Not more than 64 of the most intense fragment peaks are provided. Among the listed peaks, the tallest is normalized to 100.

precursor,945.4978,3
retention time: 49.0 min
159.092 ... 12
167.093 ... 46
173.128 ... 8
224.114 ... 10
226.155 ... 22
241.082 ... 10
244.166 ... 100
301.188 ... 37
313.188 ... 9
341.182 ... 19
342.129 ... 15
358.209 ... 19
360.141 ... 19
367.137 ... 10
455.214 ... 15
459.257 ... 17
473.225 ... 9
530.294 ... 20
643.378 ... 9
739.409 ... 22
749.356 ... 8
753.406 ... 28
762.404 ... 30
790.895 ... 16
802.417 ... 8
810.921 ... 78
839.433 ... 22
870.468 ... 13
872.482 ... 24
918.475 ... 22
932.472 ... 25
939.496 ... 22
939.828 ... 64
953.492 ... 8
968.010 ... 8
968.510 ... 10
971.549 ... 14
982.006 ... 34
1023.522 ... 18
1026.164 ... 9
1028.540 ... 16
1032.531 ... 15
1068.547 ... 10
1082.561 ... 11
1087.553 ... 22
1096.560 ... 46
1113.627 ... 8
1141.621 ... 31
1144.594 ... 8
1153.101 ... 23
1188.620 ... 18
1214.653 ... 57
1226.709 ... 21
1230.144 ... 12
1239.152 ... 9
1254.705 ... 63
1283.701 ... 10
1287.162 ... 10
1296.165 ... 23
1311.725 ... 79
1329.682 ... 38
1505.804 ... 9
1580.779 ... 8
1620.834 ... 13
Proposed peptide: SFDAQVQVSEGLYRIGGGVN[Deamidated]LLATNPK, probability 0.70
Precursor neutral mass: 2833.472 Da
Labelled peaks: 226.16 [y2-H2O]; 244.17 [y2]; 313.19 [y6-H2O++]; 341.18 [y3-NH3]; 358.21 [y3]; 459.26 [y4]; 530.29 [y5]; 643.38 [y6]; 790.90 [b14++]; 872.48 [y17++]; 939.50 [precursor-H2O+++]; 939.83 [precursor-NH3+++]; 1087.55 [b21-H2O++]; 1096.56 [b21++]; 1141.62 [y12]; 1144.59 [b22-NH3++]; 1153.10 [b22++]; 1188.62 [b23++]; 1230.14 [b24-H2O++]; 1239.15 [b24++]; 1254.71 [y13]; 1287.16 [b25-H2O++]; 1296.17 [b25++]; 1580.78 [b14]

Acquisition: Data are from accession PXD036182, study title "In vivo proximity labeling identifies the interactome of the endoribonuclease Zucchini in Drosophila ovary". The specimen is from Drosophila melanogaster. Experimental condition: material: ovary; genotype: transgenic Zucchini-TurboID; treatment: bait: Zucchini-TurboID; extract: streptavidin-enriched biotinylated peptides. Digested with trypsin. Instrument used: Orbitrap Eclipse. Fragmentation used: HCD.